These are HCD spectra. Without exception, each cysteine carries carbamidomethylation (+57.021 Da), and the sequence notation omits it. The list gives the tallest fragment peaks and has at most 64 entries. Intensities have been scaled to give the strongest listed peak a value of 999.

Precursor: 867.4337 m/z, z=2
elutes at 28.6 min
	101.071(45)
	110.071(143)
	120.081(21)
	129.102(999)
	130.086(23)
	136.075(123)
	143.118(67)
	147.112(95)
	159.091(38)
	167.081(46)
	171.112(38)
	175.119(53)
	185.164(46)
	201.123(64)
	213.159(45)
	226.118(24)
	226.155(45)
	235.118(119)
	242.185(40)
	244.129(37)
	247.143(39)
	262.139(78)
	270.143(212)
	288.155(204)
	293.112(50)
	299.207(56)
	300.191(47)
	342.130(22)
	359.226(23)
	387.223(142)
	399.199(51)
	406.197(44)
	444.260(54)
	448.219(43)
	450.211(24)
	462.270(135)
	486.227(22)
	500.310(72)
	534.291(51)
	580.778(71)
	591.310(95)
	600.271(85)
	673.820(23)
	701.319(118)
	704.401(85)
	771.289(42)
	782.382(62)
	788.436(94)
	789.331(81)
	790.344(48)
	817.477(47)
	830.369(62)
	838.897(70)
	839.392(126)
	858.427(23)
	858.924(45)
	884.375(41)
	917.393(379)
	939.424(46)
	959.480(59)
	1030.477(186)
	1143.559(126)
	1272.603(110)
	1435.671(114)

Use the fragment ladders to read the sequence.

Precursor at m/z 867.4337 and 2+, hence neutral mass 1732.853 Da.

In the y series, reading runs from the C-terminus and begins at water plus a proton (19.018):
y1 147.112: +128.094 = K
y2 262.139: +115.027 = D
y3 399.199: +137.060 = H
y4 486.227: +87.028 = S
y(n) 600.271: +114.044 = perhaps N, or G + G
y(n) 701.319: +101.048 = T
y(n) 830.369: +129.050 = E
y(n) 917.393: +87.024 = S
y(n) 1030.477: +113.084 = L/I
y(n) 1143.559: +113.082 = L/I
y(n) 1272.603: +129.044 = E
y(n) 1435.671: +163.068 = Y
From the last y ion to the intact peptide (MH+): 298.19 = a gap of unknown composition

b fragments, read from the N-terminus, starting with one proton (1.007):
b2 171.112: +170.105 = a gap, perhaps A + V, or G + L/I
b3 299.207: +128.095 = K
b4 462.270: +163.063 = Y
b5 591.310: +129.040 = E
b6 704.401: +113.091 = L/I
b7 817.477: +113.076 = L/I

Combined: (170.105 Da)KYELLSET(114.044 Da)SHDK. These steps give only the mass of each gap. Mass does not tell L from I, so L stands for either.

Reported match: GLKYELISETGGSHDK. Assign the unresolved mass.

Gap 170.105 -> GL (170.106)
Gap 114.044 -> GG (114.043)
Peptide mass: 1732.863 Da (calculated).

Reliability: 90%
Fragment ions:
- Imm-H, 110.07
- y1-H2O, 129.10
- y1-NH3, 130.09
- Imm-Y, 136.08
- a2, 143.12
- y1, 147.11
- b2, 171.11
- int IS, 201.12
- int LK, 242.19
- y2-H2O, 244.13
- y2, 262.14
- int YE, 293.11
- b3, 299.21
- y3, 399.20
- int YEL, 406.20
- b4-H2O, 444.26
- b4, 462.27
- y4, 486.23
- int LKYE, 534.29
- b5, 591.31
- y6, 600.27
- y7, 701.32
- b6, 704.40
- y14^2, 782.38
- b7, 817.48
- y8, 830.37
- parent-H2O^2, 858.43
- parent-NH3^2, 858.92
- y9, 917.39
- y10, 1030.48
- y11, 1143.56
- y12, 1272.60
- y13, 1435.67